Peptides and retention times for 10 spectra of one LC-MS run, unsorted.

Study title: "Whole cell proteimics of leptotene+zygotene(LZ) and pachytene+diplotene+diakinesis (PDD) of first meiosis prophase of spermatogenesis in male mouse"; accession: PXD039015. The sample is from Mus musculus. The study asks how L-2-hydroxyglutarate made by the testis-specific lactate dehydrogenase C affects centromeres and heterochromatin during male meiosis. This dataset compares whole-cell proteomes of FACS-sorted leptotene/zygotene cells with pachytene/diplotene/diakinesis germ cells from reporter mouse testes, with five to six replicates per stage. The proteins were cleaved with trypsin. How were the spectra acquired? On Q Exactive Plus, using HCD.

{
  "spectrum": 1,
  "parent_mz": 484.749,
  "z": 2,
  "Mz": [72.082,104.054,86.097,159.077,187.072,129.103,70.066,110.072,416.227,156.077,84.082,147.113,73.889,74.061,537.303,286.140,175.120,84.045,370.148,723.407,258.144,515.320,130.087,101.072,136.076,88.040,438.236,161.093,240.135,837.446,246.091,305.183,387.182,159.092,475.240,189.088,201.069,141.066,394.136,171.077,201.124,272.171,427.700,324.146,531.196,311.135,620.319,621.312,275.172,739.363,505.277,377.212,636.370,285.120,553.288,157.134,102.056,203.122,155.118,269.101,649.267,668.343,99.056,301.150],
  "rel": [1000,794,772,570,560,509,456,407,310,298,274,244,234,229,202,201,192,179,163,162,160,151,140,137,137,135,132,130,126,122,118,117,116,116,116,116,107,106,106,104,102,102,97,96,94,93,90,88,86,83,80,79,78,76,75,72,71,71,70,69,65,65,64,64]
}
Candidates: {"MNSVVYQK": "99%"}
Fragment annotation:
72.08  Imm-V
84.05  Imm-Q-NH3
84.08  Imm-K-NH3
101.07  Imm-Q
104.05  Imm-M
129.10  y1-H2O
130.09  y1-NH3
136.08  Imm-Y
147.11  y1
246.09  b2
258.14  y2-NH3
275.17  y2
301.15  int NSV
438.24  y3
537.30  y4
636.37  y5
723.41  y6
837.45  y7
RT: 64.4 min

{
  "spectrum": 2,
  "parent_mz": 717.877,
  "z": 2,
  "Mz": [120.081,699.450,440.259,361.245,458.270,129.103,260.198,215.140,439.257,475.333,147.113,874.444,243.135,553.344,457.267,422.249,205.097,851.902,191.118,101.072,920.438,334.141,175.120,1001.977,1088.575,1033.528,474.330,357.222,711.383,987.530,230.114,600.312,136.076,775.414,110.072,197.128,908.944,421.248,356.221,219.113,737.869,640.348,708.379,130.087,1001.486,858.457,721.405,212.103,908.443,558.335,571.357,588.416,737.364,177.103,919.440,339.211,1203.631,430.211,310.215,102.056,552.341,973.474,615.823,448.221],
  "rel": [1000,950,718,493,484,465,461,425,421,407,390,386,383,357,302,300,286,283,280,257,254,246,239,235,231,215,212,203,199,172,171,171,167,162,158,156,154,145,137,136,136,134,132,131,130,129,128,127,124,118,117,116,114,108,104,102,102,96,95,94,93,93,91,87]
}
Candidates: {"AFQTLYAHDQLK": "99%"}
Fragment annotation:
101.07  Imm-Q
110.07  Imm-H
120.08  Imm-F
129.10  y1-H2O
130.09  y1-NH3
136.08  Imm-Y
147.11  y1
191.12  a2
219.11  b2
260.20  y2
430.21  b4-H2O
448.22  b4
600.31  y10-NH3++
640.35  y5
711.38  y6
874.44  y7
987.53  y8
1088.58  y9
RT: 82.7 min

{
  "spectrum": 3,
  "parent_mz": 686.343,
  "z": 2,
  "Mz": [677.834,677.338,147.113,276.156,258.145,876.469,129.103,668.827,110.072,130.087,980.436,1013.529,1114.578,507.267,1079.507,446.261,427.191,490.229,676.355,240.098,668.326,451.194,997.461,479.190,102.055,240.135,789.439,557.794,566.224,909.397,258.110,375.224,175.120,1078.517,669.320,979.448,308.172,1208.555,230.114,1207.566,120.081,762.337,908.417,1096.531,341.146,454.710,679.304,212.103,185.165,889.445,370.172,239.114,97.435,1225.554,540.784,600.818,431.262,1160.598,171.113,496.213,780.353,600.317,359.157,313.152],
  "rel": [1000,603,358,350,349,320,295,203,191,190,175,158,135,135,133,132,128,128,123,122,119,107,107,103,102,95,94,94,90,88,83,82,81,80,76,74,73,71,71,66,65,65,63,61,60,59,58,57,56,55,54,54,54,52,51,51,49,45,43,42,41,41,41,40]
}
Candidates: {"QETHSLTEAVEK": "99%"}
Fragment annotation:
102.06  Imm-E
110.07  Imm-H
129.10  y1-H2O
130.09  y1-NH3
147.11  y1
171.11  int AV
230.11  a2
239.11  int TH
240.10  b2-H2O
258.11  b2
258.15  y2-H2O
276.16  y2
341.15  b3-H2O
359.16  b3
375.22  y3
446.26  y4
454.71  b8-H2O++
479.19  b4-NH3
490.23  b9-H2O++
496.21  b4
507.27  y9++
557.79  y10++
566.22  b5-NH3
676.36  y6
677.34  precursor-H2O++
677.83  precursor-NH3++
679.30  b6-NH3
780.35  b7-NH3
789.44  y7
876.47  y8
908.42  b8-H2O
909.40  b8-NH3
979.45  b9-H2O
980.44  b9-NH3
997.46  b9
1013.53  y9
1078.52  b10-H2O
1079.51  b10-NH3
1096.53  b10
1114.58  y10
1207.57  b11-H2O
1208.56  b11-NH3
RT: 64.6 min

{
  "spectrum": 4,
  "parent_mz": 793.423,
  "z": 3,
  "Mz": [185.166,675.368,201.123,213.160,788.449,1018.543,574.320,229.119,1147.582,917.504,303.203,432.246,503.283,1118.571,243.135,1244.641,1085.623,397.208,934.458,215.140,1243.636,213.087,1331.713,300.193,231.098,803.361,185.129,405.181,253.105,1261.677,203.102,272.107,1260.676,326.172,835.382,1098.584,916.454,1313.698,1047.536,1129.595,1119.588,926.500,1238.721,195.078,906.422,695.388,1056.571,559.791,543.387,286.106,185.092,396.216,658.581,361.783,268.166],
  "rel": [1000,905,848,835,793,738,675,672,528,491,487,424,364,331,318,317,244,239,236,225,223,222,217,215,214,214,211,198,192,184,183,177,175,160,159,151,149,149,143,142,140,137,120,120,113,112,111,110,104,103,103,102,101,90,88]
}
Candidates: {"VLSSMSSELLALETELTAAEGVK": "99%"}
Fragment annotation:
185.13  int LA
185.17  a2
201.12  int LS
203.10  int ET-CO
213.09  int ET-H2O
213.16  b2
215.14  int LT
231.10  int ET
243.14  int EL
300.19  b3
303.20  y3
432.25  y4
503.28  y5
574.32  y6
675.37  y7
788.45  y8
803.36  b8-H2O
916.45  b9-H2O
917.50  y9
934.46  b9
1018.54  y10
1047.54  b10
1118.57  b11
1147.58  y11
1243.64  y12-NH3
1244.64  y12-NH3 13C
1260.68  y12
1261.68  y12 13C
1313.70  y13-H2O
1331.71  y13
RT: 147.4 min

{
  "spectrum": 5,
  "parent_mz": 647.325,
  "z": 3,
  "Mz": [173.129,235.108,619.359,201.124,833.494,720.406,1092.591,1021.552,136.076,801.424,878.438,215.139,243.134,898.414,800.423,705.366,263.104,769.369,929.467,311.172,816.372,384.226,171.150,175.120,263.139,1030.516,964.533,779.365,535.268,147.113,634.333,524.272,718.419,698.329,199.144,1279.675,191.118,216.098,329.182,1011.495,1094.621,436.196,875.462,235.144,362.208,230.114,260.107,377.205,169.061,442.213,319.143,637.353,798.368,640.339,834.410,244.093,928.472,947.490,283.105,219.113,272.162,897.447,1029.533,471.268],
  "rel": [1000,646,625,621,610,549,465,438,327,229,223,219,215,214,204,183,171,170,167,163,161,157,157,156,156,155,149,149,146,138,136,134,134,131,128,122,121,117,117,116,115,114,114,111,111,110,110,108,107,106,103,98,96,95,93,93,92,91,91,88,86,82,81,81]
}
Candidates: {"LSEEASQALIEAYVNM(+15.99)R": "90%"}
Fragment annotation:
136.08  Imm-Y
173.13  a2
175.12  y1
201.12  b2
436.20  y3
471.27  y4-CH4SO
535.27  y4
634.33  y5-CH4SO
698.33  y5
705.37  y6-CH4SO
769.37  y6
798.37  b8-H2O
816.37  b8
834.41  y7-CH4SO
898.41  y7
929.47  b9
1011.50  y8
RT: 118.5 min

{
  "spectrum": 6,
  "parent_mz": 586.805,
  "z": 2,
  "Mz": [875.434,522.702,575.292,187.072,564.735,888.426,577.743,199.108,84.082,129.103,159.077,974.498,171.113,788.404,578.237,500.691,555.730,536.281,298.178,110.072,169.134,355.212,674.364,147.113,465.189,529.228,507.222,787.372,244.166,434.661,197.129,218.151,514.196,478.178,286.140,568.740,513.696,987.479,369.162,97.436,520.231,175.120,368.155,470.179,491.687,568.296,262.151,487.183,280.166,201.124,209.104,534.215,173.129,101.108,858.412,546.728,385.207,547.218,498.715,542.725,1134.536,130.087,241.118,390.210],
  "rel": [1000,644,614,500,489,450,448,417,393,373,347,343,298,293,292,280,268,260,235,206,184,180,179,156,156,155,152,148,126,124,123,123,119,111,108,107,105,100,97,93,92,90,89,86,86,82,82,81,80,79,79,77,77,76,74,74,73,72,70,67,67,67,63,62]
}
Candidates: {"TPVSNVGQQSR": "99%"}
Fragment annotation:
171.11  a2
175.12  y1
199.11  b2
262.15  y2
280.17  b3-H2O
298.18  b3
385.21  b4
390.21  y3
536.28  y10++
575.29  y5
674.36  y6
788.40  y7
858.41  y8-NH3
875.43  y8
974.50  y9
RT: 55.5 min

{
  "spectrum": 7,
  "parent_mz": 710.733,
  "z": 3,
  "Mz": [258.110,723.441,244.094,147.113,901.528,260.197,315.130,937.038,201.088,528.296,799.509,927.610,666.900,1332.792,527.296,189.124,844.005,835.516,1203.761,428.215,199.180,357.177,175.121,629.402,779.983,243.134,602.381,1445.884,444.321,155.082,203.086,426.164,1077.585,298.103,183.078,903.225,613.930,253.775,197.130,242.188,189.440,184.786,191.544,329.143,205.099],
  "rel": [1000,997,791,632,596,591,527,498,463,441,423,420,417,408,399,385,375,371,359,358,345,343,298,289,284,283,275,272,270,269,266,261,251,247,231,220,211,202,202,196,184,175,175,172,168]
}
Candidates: {"GAEADQIIEYLKQQVALLK": "99%"}
Fragment annotation:
147.11  y1
183.08  int AE-H2O
201.09  int AE
242.19  y2-H2O
243.13  int IE
244.09  int DQ
258.11  b3
260.20  y2
315.13  int ADQ
329.14  b4
357.18  int DQI
426.16  b5-H2O
428.22  int ADQI
444.32  y4
602.38  y10++
666.90  y11++
723.44  y12++
779.98  y13++
799.51  y7
844.01  y14++
901.53  y15++
927.61  y8
937.04  y16++
1203.76  y10
1332.79  y11
1445.88  y12
RT: 143.1 min

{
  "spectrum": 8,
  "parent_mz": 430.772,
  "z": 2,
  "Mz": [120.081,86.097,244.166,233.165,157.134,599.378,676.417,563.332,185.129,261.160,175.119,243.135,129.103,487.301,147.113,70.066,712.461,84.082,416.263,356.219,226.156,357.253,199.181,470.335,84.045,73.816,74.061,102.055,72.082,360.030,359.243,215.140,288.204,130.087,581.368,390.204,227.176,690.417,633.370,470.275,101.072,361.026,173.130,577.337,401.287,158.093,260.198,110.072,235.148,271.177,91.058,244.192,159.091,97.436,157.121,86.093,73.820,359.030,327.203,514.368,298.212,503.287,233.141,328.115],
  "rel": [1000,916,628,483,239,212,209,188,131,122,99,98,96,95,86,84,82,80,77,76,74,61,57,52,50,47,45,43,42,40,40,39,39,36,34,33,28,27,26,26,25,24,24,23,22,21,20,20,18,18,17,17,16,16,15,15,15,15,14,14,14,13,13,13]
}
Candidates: {"ALLFQLR": "85%"}
Fragment annotation:
84.05  Imm-Q-NH3
86.10  Imm-L/I
101.07  Imm-Q
120.08  Imm-F
157.13  a2
158.09  y1-NH3
175.12  y1
185.13  b2
199.18  int LL-CO
227.18  int LL
233.17  int LF-CO
261.16  int LF
271.18  y2-NH3
288.20  y2
298.21  b3
416.26  y3
563.33  y4
676.42  y5
RT: 107.3 min

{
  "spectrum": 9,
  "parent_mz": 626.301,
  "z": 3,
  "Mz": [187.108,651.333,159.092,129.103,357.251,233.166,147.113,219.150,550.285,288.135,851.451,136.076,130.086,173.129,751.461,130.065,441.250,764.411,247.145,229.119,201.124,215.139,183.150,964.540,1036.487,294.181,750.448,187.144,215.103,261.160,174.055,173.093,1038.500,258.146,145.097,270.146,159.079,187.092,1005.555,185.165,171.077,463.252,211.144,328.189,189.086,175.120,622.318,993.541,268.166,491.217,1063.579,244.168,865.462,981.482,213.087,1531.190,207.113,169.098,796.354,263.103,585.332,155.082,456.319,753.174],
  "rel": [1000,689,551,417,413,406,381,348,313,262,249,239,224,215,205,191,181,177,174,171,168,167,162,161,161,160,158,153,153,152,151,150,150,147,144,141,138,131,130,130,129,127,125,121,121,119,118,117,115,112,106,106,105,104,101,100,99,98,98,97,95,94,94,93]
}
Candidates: {"ASFLDDFTESLTSSTQK": "99%"}
Fragment annotation:
129.10  y1-H2O
130.09  y1-NH3
147.11  y1
159.08  b2
258.15  y2-NH3
288.14  b3-H2O
463.25  y4
491.22  int FLDD
550.29  y5
651.33  y6
764.41  y7
796.35  b7
851.45  y8
RT: 130.5 min

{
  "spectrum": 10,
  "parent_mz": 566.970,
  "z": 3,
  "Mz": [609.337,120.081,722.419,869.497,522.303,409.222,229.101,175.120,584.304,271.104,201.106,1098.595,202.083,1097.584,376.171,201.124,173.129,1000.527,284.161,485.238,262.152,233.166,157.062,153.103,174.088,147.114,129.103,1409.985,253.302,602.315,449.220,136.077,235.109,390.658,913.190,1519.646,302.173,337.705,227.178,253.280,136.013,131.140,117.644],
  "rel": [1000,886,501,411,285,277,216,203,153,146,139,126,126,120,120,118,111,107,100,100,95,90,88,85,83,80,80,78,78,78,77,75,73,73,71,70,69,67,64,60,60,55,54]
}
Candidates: {"NSSLTVPMFLSLFSR": "99%"}
Fragment annotation:
120.08  Imm-F
173.13  int SL-CO
174.09  a2
175.12  y1
201.11  int PM-CO
201.12  int SL
202.08  b2
229.10  int PM
235.11  int FS
262.15  y2
271.10  b3-H2O
284.16  int SLT-H2O
302.17  int SLT
376.17  int PMF
409.22  y3
485.24  b5-H2O
522.30  y4
584.30  b6-H2O
602.32  b6
609.34  y5
722.42  y6
869.50  y7
1000.53  y8
1097.58  y9
1098.60  y9 13C
RT: 147.2 min